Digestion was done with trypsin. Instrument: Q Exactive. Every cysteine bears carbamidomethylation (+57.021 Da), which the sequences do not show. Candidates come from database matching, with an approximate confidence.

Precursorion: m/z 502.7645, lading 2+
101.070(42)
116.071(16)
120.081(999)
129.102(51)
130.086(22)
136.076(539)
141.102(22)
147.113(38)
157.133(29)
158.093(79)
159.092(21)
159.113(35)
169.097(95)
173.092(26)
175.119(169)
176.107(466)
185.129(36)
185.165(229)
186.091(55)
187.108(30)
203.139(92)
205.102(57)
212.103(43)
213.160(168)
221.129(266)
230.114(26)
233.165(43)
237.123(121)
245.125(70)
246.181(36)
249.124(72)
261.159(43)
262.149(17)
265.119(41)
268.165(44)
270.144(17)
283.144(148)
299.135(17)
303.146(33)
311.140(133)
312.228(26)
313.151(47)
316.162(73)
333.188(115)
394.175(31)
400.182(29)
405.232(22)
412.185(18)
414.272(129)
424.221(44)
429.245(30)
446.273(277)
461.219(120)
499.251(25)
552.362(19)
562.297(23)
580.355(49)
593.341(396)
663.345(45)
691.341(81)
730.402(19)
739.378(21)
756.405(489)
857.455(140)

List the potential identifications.
FTYFLASR - 99%

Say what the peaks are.
imm. F 120.08; imm. Y 136.08; internal LA-CO 157.13; y1-NH3 158.09; y1 175.12; internal LA 185.13; a2 221.13; internal FL-CO 233.17; internal TY-CO 237.12; y2-NH3 245.13; b2 249.12; internal FL 261.16; y2 262.15; internal TY 265.12; internal YF-CO 283.14; internal YF 311.14; y3-NH3 316.16; y3 333.19; b3-H2O 394.18; b3 412.19; internal YFL 424.22; y4-NH3 429.25; y4 446.27; y5 593.34; y6-NH3 739.38; y6 756.41; y7 857.46

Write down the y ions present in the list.
y1, y2, y3, y4, y5, y6 and y7.

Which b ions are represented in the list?
b2 and b3.